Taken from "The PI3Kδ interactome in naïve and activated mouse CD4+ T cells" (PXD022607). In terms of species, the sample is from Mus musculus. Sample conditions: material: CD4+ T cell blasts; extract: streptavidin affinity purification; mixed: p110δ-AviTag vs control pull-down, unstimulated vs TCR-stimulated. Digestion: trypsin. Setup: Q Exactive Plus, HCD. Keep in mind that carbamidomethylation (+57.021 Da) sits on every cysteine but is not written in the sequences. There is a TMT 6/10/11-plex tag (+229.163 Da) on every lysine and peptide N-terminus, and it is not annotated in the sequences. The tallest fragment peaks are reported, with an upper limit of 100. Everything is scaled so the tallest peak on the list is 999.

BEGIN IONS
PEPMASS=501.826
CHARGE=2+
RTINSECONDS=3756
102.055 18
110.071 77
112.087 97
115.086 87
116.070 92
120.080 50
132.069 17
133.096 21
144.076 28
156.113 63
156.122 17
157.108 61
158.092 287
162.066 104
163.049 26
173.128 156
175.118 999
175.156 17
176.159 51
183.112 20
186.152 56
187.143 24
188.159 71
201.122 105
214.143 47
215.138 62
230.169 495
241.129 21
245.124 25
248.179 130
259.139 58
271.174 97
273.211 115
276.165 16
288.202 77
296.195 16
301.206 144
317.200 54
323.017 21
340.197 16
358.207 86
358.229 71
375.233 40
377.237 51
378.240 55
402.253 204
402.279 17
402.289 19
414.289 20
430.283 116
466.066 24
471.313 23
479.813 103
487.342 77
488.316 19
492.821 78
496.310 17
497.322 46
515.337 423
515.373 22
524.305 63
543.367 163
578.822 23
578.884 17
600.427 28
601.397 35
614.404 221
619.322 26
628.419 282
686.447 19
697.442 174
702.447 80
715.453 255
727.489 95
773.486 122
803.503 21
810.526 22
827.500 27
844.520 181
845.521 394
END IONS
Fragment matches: y1 +R 175.12; y2 +L 288.20; y3 +S 375.23; y4 +L 488.32; y5 +L 601.40; y6 +T 702.45; b1 +A 301.21; b2 +T 402.25; b3 +L 515.34; b4 +L 628.42; b5 +S 715.45; y1-18 157.11; y1-17 158.09; y2-17 271.17; y3-17 358.21; b3-18 497.32; b5-18 697.44; b6-18 810.53; a1 273.21; a3 487.34; a4 600.43; parent-18^2 492.82; internal LS-28 173.13; internal LS-18 183.11; internal TL-28 187.14; internal LS 201.12; internal TL 215.14; immonium R-17 112.09; cleaved tag 230.17
Match: ATLLSLR
Probability correct: 99%
Lower-ranked matches: nothing close
Modifications: only the fixed ones; Chemical formula: C42[13C]4H84N11[15N]O12; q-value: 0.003; Protein: Focadhesin (Focad, A2AKG8); Observed mass: 1001.637 Da; Residues the ladder does not order: none